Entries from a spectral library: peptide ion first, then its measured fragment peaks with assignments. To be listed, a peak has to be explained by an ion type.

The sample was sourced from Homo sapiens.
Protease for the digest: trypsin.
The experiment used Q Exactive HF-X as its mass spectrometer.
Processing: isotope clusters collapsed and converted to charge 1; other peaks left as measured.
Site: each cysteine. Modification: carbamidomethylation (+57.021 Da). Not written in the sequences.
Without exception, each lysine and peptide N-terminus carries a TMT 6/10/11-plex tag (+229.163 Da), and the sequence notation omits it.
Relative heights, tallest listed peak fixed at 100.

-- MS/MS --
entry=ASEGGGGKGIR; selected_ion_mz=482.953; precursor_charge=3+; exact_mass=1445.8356
# M/Z	int	label
102.055	2	imm. E
112.087	7	imm. R-NH3
158.093	12	y1-NH3
175.119	31	y1
230.171	32	intact tag
273.213	3	a1
301.208	5	b1
360.245	2	a2
388.240	6	b2
472.309	3	GGK internal
489.288	3	a3
517.283	7	b3
529.332	2	GGGK internal
530.311	2	y9²⁺
551.818	3	b8²⁺
930.569	14	y8
1146.644	14	y10
1159.648	20	b9
1446.846	100	precursor
Conf.: confident